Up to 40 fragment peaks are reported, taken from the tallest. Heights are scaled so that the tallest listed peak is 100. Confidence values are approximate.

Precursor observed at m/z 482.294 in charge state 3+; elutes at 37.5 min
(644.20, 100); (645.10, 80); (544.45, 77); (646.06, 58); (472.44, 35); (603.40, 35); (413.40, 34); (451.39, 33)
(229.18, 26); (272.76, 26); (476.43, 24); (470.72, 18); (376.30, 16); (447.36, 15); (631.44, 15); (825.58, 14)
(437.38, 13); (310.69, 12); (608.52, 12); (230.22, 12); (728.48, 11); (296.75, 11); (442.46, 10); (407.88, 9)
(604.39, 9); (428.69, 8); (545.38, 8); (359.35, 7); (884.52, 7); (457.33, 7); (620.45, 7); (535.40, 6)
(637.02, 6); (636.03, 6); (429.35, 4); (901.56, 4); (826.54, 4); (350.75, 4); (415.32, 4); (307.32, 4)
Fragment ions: y3 (544.45), b3-NH3 (603.40), y6++ (413.40), b6++ (451.39), b2++ (229.18), y3++ (272.76), precursor-H2O+++ (476.43), y1 (376.30), y2 (447.36), y4 (631.44), y6 (825.58), b3++ (310.69), y5 (728.48), b6-H2O++ (442.46), b5++ (407.88), b3-NH3 13C (604.39), y3 13C (545.38), b6-NH3 (884.52), b2 (457.33), b3 (620.45), b8++ (535.40), b6 (901.56), y6 13C (826.54), y4-H2O++ (307.32)
Possible sequences: {"[TMT6plex]-ARYPPSPAK[TMT6plex]": "99%"}
PTMs: a TMT 6/10/11-plex tag on the N-terminus and a TMT 6/10/11-plex tag on K9 | Formula: C61[13C]8H111N15[15N]2O16 | Calculated mass: 1443.8604 Da | Cleavages seen: 7 of 8 | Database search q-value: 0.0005 | From protein: Aldehyde dehydrogenase, dimeric NADP-preferring (Aldh3a1, P47739) | Residues: 441-449 | Stretches of unproven order: A1-R2

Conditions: This sample is of Mus musculus origin. Protein cleavage by trypsin. Fragmentation was carried out by CID, with Orbitrap Fusion Lumos as the instrument. Low-resolution MS/MS; allow 0.5 m/z on fragment masses.